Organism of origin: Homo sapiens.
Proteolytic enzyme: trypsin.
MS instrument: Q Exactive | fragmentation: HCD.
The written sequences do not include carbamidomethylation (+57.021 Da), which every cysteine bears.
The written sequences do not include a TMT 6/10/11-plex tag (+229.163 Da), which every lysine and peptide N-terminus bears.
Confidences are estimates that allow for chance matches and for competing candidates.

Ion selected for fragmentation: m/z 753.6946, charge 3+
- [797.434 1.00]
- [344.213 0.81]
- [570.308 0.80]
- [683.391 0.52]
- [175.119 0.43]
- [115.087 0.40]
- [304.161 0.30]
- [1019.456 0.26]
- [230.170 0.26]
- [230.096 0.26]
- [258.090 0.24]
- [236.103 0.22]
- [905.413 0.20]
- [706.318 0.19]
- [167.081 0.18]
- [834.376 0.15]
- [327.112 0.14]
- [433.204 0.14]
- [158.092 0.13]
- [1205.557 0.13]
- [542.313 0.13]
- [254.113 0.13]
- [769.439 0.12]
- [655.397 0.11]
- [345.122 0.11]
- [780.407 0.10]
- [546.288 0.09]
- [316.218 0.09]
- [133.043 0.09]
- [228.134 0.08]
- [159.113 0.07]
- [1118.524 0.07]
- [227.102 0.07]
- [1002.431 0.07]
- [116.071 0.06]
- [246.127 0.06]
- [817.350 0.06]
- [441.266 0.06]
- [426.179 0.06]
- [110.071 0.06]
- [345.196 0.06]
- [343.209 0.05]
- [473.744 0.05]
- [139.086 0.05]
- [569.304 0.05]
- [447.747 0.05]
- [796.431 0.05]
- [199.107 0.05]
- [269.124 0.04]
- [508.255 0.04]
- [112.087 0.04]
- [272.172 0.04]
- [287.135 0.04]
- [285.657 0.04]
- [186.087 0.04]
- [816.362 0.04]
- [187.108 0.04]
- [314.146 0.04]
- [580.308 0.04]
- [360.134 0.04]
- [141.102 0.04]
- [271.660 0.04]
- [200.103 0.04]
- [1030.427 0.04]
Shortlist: {"NPELNPCSVNAQCIEER": "99%"}
Modifications: only the fixed ones
Backbone bonds with an ion: 15 of 16
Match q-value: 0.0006
Species: Homo sapiens
Precursor neutral mass: 2258.062 Da
Order taken from the database: P6-C7
Peak annotations:
- [797.434 1.00] (b5)
- [344.213 0.81] (b1)
- [570.308 0.80] (b3)
- [683.391 0.52] (b4)
- [175.119 0.43] (y1)
- [115.087 0.40] (?)
- [304.161 0.30] (y2)
- [1019.456 0.26] (y8)
- [230.170 0.26] (tag ion)
- [230.096 0.26] (internal PC-CO)
- [258.090 0.24] (internal PC)
- [236.103 0.22] (?)
- [905.413 0.20] (y7)
- [706.318 0.19] (y5)
- [167.081 0.18] (?)
- [834.376 0.15] (y6)
- [327.112 0.14] (internal PCS-H2O)
- [433.204 0.14] (y3)
- [158.092 0.13] (y1-NH3)
- [1205.557 0.13] (y10)
- [542.313 0.13] (a3)
- [254.113 0.13] (?)
- [769.439 0.12] (a5)
- [655.397 0.11] (a4)
- [345.122 0.11] (internal PCS)
- [780.407 0.10] (b5-NH3)
- [546.288 0.09] (y4)
- [316.218 0.09] (a1)
- [133.043 0.09] (immonium C(cam))
- [228.134 0.08] (internal LN)
- [159.113 0.07] (internal SV-CO)
- [1118.524 0.07] (y9)
- [227.102 0.07] (internal PE)
- [1002.431 0.07] (y8-NH3)
- [116.071 0.06] (?)
- [246.127 0.06] (?)
- [817.350 0.06] (y6-NH3)
- [441.266 0.06] (b2)
- [426.179 0.06] (?)
- [110.071 0.06] (?)
- [345.196 0.06] (?)
- [343.209 0.05] (?)
- [473.744 0.05] (?)
- [139.086 0.05] (?)
- [569.304 0.05] (?)
- [447.747 0.05] (?)
- [796.431 0.05] (?)
- [199.107 0.05] (internal PE-CO)
- [269.124 0.04] (?)
- [508.255 0.04] (?)
- [112.087 0.04] (immonium R-NH3)
- [272.172 0.04] (?)
- [287.135 0.04] (y2-NH3)
- [285.657 0.04] (?)
- [186.087 0.04] (internal NA)
- [816.362 0.04] (y6-H2O)
- [187.108 0.04] (internal SV)
- [314.146 0.04] (internal NAQ)
- [580.308 0.04] (?)
- [360.134 0.04] (internal AQC)
- [141.102 0.04] (?)
- [271.660 0.04] (?)
- [200.103 0.04] (internal AQ)
- [1030.427 0.04] (?)